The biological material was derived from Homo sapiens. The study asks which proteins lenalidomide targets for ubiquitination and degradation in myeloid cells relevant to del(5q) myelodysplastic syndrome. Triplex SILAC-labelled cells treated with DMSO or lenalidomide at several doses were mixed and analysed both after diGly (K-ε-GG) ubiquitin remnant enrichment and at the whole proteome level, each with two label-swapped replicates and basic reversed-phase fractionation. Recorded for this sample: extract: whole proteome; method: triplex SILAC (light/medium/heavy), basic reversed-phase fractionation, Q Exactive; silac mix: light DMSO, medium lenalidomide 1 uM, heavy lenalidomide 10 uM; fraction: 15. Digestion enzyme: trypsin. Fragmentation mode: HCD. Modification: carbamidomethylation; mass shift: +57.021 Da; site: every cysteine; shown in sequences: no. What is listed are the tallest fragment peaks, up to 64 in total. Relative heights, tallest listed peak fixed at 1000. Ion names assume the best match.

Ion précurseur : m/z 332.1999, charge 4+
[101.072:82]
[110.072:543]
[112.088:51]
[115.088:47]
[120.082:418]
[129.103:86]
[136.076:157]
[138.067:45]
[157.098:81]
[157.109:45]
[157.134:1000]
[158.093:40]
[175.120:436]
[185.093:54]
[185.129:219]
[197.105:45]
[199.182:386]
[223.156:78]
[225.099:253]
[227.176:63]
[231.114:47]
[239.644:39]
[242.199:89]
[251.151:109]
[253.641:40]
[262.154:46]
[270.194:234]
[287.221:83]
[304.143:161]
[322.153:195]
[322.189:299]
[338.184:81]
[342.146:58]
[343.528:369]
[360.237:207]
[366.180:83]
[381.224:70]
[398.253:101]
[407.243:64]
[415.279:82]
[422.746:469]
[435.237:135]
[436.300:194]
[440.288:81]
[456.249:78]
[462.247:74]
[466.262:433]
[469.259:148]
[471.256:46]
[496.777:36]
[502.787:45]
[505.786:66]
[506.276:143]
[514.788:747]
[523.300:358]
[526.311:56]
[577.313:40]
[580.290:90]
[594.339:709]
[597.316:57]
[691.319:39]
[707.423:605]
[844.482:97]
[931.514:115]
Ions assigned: y1 +R 175.120; y3 +GK 360.237; y4 +Y 523.300; y4^2 262.154; y5 +A 594.339; y6 +L 707.423; y7 +H 844.482; y7^2 422.746; y8 +S 931.514; y8^2 466.262; y9^2 +P 514.788; y9^3 343.528; y10^3 +I 381.224; b2 +AI 185.129; y1-H2O 157.109; y1-NH3 158.093; y4-NH3 506.276; y4-NH3^2 253.641; y5-NH3 577.313; y9-H2O^2 505.786; a2 157.134; PS-CO internal 157.098; PS internal 185.093; SH-CO internal 197.105; II-CO internal 199.182; HL-CO internal 223.156; SH internal 225.099; II internal 227.176; HL internal 251.151; PSH-H2O internal 304.143; PSH internal 322.153; HLA internal 322.189; SHL internal 338.184; IPSH internal 435.237; H immonium 110.072; R-NH3 immonium 112.088; Y immonium 136.076
Top hit: AIIPSHLAYGKR
Estimated probability: 0.99
Mods: none
Chemical formula: C61H100N18O15
Error: +6.7 ppm
Matched intensity: 78%
Source protein: Peptidyl-prolyl cis-trans isomerase FKBP11 (FKBP11, Q9NYL4)
Protein positions: 111-122
Protein's organism: Homo sapiens
Measured neutral mass: 1324.770 Da